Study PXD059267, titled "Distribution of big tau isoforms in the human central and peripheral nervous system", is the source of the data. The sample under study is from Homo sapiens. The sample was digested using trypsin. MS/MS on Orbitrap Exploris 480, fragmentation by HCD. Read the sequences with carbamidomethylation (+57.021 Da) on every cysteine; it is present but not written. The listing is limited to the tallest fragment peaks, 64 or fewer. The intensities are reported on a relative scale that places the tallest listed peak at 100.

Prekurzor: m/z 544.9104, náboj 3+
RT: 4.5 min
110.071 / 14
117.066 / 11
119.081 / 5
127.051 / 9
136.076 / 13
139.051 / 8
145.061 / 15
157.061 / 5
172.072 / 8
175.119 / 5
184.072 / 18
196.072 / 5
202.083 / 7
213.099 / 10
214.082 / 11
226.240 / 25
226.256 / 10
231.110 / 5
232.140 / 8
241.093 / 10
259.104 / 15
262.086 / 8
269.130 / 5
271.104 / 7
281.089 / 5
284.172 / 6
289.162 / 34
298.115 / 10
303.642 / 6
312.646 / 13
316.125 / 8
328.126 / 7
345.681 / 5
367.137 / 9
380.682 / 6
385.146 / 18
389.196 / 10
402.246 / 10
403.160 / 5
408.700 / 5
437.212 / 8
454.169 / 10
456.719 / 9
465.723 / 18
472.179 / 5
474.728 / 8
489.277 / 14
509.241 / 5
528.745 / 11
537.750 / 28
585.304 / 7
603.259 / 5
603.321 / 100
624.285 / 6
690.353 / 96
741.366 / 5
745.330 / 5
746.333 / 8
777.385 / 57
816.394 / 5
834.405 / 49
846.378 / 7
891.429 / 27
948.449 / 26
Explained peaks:
284.17 → y2
585.30 → y5
745.33 → y6
846.38 → y7
269.13 → b4^2+
624.29 → b5
312.65 → b5^2+
303.64 → b5-18^2+
110.07 → imm H
136.08 → imm Y
Shortlist:
1) ERHNSYTCEATHK: favoured
Observed mass: 1631.709 Da